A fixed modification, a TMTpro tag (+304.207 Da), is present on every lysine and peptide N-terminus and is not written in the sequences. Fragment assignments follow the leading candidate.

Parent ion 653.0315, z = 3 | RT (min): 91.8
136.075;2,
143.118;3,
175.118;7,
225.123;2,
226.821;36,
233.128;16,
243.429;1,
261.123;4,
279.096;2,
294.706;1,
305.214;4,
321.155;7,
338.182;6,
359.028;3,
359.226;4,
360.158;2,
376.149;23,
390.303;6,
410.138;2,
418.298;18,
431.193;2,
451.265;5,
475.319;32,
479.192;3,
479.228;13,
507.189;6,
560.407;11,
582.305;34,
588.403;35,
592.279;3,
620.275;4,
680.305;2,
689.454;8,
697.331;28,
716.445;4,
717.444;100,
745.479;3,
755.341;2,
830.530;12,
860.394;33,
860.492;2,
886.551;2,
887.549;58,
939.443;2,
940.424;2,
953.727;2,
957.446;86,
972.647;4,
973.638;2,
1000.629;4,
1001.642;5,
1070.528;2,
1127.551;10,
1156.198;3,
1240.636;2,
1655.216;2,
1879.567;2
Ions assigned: y1 +R (175.118) | y2 +Y (338.182) | y3 +L (451.265) | y4 +M (582.305) | y5 +D (697.331) | y6 +Y (860.394) | y7 +P (957.446) | y7^2 (479.228) | y8 +L (1070.528) | y9 +G (1127.551) | y10 +L (1240.636) | b1 +I (418.298) | b2 +G (475.319) | b3 +L (588.403) | b4 +E (717.444) | b5 +L (830.530) | b6 +G (887.549) | b7 +L (1000.629) | y2-NH3 (321.155) | y5-NH3 (680.305) | y7-H2O (939.443) | y7-NH3 (940.424) | a1 (390.303) | a3 (560.407) | a4 (689.454) | PY-CO internal (233.128) | PY internal (261.123) | YD internal (279.096) | DML internal (360.158) | PYD internal (376.149) | YDM internal (410.138) | PYDM internal (507.189) | PYDML internal (620.275) | immonium Y (136.075) | cleaved tag (305.214)
Match: IGLELGLPYDMLYR
Conf.: 0.99
Molecular formula: C85[13C]7H146N18[15N]2O24S | Theoretical neutral mass: 1956.0715 Da | Precursor error: +0.6 ppm | Cleavages seen: 13 of 13 | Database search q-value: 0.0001 | Neutral mass: 1956.073 Da | Order taken from the database: none

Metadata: Peptides were produced with trypsin as the protease. Instrument: Orbitrap Fusion Lumos.